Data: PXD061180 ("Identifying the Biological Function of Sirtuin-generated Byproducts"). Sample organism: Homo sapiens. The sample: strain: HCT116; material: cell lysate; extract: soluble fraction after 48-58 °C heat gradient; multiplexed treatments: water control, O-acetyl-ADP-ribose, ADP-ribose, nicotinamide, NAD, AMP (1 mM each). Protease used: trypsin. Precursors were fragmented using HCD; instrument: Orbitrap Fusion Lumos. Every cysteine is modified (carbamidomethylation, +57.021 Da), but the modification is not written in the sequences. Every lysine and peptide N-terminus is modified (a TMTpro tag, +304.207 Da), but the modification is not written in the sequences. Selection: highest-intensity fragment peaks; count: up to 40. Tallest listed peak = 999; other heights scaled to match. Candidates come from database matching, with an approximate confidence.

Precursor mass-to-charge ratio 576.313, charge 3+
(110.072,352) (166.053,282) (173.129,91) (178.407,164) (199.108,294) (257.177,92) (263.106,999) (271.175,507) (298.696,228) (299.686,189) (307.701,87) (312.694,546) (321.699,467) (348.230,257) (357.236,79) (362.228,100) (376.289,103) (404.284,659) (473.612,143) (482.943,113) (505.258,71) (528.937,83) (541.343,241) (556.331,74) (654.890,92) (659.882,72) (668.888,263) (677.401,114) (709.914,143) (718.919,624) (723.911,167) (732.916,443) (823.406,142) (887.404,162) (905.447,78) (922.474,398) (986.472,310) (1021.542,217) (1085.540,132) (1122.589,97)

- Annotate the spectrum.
  263.106 → y2
404.284 → b1
312.694 → b3-H2O(2+)
271.175 → b2(2+)
321.699 → b3(2+)
732.916 → b10(2+)
922.474 → y8-CH4SO
110.072 → imm(H)
986.472 → y8
199.108 → y2-CH4SO
166.053 → y1
668.888 → b9(2+)
541.343 → b2
1021.542 → y9-CH4SO
723.911 → b10-H2O(2+)
887.404 → y7
823.406 → y7-CH4SO
1085.540 → y9
376.289 → a1
362.228 → b4-H2O(2+)
1122.589 → y10-CH4SO
556.331 → b7(2+)
659.882 → b9-H2O(2+)

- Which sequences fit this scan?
  VHTVVDRPQQPM[Oxidation] 0.98